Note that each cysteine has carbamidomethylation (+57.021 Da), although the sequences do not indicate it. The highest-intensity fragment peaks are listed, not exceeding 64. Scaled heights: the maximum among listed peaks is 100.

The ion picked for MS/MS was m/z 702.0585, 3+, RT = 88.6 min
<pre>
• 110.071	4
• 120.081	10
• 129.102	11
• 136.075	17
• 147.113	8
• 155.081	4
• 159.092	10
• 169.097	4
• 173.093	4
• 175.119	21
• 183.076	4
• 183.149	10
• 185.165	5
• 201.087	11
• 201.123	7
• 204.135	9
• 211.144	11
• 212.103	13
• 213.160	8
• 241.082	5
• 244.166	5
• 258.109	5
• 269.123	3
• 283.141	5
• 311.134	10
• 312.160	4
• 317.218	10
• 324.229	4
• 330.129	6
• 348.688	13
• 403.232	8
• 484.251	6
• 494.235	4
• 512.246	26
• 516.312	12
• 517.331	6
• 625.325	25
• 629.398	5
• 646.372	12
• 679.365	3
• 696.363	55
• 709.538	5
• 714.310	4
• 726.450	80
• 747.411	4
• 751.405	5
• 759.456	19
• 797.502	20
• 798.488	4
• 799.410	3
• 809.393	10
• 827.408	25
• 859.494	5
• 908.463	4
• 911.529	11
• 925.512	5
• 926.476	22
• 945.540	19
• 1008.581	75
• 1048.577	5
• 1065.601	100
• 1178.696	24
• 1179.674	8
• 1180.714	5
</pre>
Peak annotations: 175.119: y1 +R; 403.232: y3 +ID; 516.312: y4 +I; 629.398: y5 +L; 726.450: y6 +P; 911.529: y8 +NA; 1008.581: y9 +P; 1065.601: y10 +G; 1178.696: y11 +I; 512.246: b7; 625.325: b8 +I; 696.363: b9 +A; 827.408: b10 +M; 926.476: b11 +V; 1048.577: y10-NH3; 494.235: b7-H2O; 809.393: b10-H2O; 908.463: b11-H2O; 484.251: a7; 799.410: a10; 155.081: GP internal; 169.097: AP internal; 183.149: PL-CO internal; 185.165: VI-CO internal; 211.144: PL internal; 212.103: PN internal; 213.160: VI internal; 269.123: GPN internal; 283.141: PNA internal; 324.229: PLI internal
Suggested sequence: PTGGAGAIAMVIGPNAPLIIDR
Conf.: almost certain
Monoisotopic mass: 2103.1510 Da
Mass error: +1.2 ppm
Explained intensity: 68%
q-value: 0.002
Measured neutral mass: 2103.154 Da

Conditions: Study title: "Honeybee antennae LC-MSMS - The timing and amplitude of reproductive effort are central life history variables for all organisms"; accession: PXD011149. Sample organism: Apis mellifera. The peptides come from proteins digested with trypsin. What were the spectra measured on? Q Exactive.